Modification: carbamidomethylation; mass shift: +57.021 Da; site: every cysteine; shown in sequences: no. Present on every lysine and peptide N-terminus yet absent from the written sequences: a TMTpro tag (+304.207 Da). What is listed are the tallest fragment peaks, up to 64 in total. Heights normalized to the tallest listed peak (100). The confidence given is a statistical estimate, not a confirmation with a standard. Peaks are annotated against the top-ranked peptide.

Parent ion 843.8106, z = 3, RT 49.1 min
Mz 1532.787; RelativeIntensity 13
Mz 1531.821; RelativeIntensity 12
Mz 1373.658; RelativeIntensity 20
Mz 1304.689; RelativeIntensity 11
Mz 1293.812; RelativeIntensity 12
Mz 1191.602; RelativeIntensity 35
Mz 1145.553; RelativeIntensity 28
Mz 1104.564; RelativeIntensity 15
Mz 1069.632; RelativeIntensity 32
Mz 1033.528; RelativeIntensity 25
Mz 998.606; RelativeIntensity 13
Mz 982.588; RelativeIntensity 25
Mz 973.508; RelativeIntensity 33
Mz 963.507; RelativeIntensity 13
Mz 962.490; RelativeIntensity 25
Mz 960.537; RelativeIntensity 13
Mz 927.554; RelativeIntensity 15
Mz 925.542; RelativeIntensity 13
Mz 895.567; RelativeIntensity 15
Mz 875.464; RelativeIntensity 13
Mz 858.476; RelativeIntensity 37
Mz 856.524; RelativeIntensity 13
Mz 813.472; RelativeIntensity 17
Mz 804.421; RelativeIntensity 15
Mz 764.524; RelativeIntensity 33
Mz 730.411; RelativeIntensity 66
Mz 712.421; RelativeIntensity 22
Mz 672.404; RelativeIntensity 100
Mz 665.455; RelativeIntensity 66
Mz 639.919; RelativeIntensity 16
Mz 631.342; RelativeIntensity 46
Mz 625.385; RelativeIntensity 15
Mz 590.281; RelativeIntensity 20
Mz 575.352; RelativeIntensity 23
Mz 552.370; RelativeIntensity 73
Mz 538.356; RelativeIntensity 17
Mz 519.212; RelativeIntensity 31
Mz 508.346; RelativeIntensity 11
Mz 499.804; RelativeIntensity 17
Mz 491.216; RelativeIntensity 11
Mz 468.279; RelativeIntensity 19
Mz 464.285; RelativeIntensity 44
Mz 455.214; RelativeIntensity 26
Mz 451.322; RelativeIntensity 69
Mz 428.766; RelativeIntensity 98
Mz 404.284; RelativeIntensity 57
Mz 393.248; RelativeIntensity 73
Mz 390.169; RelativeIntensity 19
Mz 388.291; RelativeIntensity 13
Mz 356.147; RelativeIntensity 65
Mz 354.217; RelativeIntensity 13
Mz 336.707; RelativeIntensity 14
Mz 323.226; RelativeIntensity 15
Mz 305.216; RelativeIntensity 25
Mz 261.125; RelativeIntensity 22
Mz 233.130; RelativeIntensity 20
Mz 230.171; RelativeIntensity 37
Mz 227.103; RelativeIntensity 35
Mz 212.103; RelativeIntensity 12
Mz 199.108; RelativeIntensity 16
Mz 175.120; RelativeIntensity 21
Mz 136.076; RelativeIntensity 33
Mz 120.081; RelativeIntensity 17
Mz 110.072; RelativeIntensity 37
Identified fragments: y1 +R 175.120; y8 804.421; y9 +A 875.464; y10 +S 962.490; y11 +A 1033.528; y12 +A 1104.564; y13 +S 1191.602; y14 +L 1304.689; y16 +VQ 1531.821; b1 +V 404.284; b4 +PGN 672.404; b6 +LA 856.524; b7 +A 927.554; b8 +A 998.606; y3-NH3 354.217; cleaved tag 305.216
Likeliest peptide: VPGNLAAAVQLSAASATSSASPVR, almost certain, 99%
Modified residues: only the fixed ones | Molecular formula: C102[13C]7H186N30[15N]2O36 | Explained intensity: 22% | Cleavages seen: 13 of 23 | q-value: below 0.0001 | Protein: Sacsin (Sacs, Q9JLC8)

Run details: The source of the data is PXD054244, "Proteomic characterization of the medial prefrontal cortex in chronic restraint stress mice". This one is from Mus musculus. Experimental condition: material: medial prefrontal cortex. Proteins were digested with trypsin. Measured on Orbitrap Fusion Lumos.